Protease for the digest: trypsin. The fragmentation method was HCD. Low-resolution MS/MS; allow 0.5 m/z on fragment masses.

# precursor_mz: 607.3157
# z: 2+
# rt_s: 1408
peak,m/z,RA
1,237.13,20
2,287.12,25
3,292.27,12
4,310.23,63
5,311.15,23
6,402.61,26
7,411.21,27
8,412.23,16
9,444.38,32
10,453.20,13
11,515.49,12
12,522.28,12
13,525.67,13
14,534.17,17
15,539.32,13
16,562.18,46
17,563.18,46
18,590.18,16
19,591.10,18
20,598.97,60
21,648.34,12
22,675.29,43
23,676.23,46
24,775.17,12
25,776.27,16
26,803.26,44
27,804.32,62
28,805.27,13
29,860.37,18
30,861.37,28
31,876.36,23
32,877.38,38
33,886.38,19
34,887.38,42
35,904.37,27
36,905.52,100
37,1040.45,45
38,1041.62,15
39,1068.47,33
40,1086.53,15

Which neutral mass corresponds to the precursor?
In daltons, 1212.617, from (m/z − 1.00728) × 2.

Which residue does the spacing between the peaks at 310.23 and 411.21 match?
The match is threonine (T): gap 100.98, residue mass 101.05.

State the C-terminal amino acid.
Lysine, K.

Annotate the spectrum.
{"310.23": "y2 +YK", "411.21": "y3 +T", "539.32": "y4 +Q", "562.18": "b4", "675.29": "b5 +I", "803.26": "b6 +Q", "904.37": "b7 +T", "522.28": "y4-17", "287.12": "b2-17", "886.38": "b7-18", "887.38": "b7-17", "876.36": "a7"}

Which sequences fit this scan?
  FREEIQTYK - very high

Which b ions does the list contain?
b4, b5, b6 and b7.

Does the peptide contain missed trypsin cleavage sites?
Yes: after R2 (1 in all).

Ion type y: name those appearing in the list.
y2, y3 and y4.

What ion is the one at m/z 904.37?
m/z 904.37 is b7: the first 7 residues (FREEIQT), charge 1+.